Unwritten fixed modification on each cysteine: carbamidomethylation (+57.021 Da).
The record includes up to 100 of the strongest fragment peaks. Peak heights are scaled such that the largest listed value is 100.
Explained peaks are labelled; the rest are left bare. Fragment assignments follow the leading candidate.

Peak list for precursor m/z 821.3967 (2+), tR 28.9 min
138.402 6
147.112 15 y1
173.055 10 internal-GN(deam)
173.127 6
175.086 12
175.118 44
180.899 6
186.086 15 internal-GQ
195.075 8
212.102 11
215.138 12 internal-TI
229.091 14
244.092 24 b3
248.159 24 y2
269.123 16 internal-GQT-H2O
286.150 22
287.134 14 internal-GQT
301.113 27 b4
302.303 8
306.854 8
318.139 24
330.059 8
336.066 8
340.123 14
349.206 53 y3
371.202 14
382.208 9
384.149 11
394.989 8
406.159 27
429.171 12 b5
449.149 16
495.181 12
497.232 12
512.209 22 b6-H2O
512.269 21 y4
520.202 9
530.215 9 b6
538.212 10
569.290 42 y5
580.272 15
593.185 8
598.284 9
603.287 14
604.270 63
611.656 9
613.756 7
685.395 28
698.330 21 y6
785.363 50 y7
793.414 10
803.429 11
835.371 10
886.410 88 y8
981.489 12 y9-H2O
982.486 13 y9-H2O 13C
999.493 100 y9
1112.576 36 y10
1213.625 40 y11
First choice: AGN(deam)GQTILTSEGYTTK (confidence 0.95)
Formula: C69H112N18O28
Precursor mass error: -6.4 ppm
Intensity explained: 57%
Cleavages seen: 13 of 15
Source protein: DUF1508 domain-containing protein (Fjoh_4207, A5FC54)
Organism: Flavobacterium johnsoniae
Order taken from the database: A1-N3

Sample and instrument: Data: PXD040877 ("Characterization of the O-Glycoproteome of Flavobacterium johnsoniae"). Taxon: Flavobacterium johnsoniae UW101. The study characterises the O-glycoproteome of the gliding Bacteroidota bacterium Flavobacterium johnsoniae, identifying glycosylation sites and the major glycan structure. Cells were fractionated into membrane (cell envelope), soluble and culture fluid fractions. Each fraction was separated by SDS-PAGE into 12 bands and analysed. Recorded for this sample: strain: UW101; material: soluble fraction; extract: SDS-PAGE gel bands, trypsin digest. Proteolytic enzyme: trypsin. MS/MS acquired on Orbitrap Fusion Lumos.